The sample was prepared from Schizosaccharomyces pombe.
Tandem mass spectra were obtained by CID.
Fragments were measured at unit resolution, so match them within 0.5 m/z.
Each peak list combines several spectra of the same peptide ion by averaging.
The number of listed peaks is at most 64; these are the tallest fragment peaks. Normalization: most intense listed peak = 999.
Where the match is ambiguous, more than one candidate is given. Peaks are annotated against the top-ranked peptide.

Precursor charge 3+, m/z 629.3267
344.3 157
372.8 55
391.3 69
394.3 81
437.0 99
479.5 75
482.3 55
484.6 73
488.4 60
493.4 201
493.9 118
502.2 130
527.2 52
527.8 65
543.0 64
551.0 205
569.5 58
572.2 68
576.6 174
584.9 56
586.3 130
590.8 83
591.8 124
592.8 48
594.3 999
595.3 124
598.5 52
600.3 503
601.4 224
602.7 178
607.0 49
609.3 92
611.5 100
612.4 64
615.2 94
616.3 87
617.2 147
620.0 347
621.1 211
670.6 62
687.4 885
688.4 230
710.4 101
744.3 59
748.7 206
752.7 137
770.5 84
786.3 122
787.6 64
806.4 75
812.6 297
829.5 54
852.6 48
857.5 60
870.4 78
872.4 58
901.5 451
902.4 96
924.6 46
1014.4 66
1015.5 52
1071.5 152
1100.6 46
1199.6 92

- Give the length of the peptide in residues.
  It contains 16 residues.

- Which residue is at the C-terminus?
  That is lysine (K).

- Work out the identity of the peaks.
  687.4 y6, 344.3 y6^2+, 786.3 y7, 901.5 y8, 1014.4 y9, 748.7 y13^2+, 812.6 y14^2+, 391.3 b3, 488.4 b4, 744.3 b6, 372.8 b6^2+, 872.4 b7, 437.0 b7^2+, 493.4 b8^2+, 1100.6 b9, 551.0 b9^2+, 1199.6 b10, 600.3 b10^2+, 870.4 b15^2+, 688.4 y6 13C, 902.4 y8 13C, 1015.5 y9 13C

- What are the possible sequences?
  DFKPQQQLDVPSQVEK
Estimated probability: 0.99
Alternatives: nothing close

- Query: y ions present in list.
  y6, y7, y8, y9, y13 and y14.